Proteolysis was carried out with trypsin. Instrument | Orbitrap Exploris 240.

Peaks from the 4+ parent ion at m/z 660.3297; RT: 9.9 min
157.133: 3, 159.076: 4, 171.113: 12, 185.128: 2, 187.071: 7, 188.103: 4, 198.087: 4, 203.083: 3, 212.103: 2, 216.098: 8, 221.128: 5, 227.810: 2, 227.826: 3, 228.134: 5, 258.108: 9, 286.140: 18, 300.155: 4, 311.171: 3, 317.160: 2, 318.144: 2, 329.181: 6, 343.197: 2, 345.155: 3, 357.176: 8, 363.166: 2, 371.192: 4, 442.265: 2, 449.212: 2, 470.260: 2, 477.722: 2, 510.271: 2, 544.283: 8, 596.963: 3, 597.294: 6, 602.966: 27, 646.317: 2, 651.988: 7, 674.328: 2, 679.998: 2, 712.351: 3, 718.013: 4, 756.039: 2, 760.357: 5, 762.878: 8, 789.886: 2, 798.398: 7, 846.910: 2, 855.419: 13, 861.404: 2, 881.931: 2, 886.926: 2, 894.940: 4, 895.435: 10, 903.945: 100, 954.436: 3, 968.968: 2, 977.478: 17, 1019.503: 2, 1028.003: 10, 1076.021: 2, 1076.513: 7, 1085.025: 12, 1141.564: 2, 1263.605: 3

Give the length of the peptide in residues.
Number of residues: 25.

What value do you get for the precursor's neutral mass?
From (m/z − 1.00728) × 4 we get 2637.290 Da.

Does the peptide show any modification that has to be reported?
The answer is no.

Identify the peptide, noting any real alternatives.
VADALNTFPNATARIEGHTDNTGPR
Conf.: secure

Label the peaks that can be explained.
internal AL-CO: 157.133
internal TG: 159.076
b2: 171.113
internal AL: 185.128
internal AD: 187.071
internal NT-CO: 188.103
internal NT-H2O: 198.087
internal PN: 212.103
internal NT: 216.098
internal LN: 228.134
internal ADA: 258.108
b3: 286.140
internal DAL: 300.155
a4: 329.181
internal NTF-H2O: 345.155
b4: 357.176
internal NTF: 363.166
internal ADAL: 371.192
a5: 442.265
y8(2+): 449.212
b5: 470.260
y9(2+): 477.722
y5: 544.283
y17(3+): 602.966
y18(3+): 651.988
y13(2+): 712.351
y7: 760.357
y14(2+): 762.878
y15-NH3(2+): 789.886
y15(2+): 798.398
y16-NH3(2+): 846.910
y16(2+): 855.419
y17-H2O(2+): 894.940
y17-NH3(2+): 895.435
y17(2+): 903.945
y9: 954.436
y18-NH3(2+): 968.968
y18(2+): 977.478
y19(2+): 1028.003
y20-H2O(2+): 1076.021
y20-NH3(2+): 1076.513
y20(2+): 1085.025
y21(2+): 1141.564